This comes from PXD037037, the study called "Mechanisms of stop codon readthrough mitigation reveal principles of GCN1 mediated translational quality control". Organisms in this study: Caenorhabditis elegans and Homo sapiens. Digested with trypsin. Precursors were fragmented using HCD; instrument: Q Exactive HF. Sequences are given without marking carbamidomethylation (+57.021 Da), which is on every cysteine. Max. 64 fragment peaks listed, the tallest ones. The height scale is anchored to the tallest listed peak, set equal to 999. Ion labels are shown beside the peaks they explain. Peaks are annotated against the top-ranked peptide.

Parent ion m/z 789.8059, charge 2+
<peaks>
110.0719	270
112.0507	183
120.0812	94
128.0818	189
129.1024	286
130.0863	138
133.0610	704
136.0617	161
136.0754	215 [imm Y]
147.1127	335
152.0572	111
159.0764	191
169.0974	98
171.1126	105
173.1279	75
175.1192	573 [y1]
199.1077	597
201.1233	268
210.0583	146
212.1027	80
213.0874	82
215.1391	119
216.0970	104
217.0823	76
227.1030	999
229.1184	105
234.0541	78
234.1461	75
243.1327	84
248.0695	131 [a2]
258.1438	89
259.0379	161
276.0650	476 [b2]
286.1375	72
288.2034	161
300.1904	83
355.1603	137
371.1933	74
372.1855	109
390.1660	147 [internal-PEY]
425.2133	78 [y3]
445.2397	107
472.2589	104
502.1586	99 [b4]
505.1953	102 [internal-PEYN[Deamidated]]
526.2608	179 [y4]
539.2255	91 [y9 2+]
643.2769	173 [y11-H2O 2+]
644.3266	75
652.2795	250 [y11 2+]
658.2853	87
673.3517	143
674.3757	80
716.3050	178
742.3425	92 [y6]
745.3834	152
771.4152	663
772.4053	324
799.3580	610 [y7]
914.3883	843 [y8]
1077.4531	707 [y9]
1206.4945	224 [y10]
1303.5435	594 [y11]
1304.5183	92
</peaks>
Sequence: DCPEYN[Deamidated]GSETSYR
Estimated probability: 0.99
Next best: none close
PTMs: deamidation on N6
Backbone bonds with an ion: 9 of 12
From protein: Chitin-binding type-2 domain-containing protein (C39D10.7, Q18529)
Order taken from the database: D1-C2, S8-E9, S11-Y12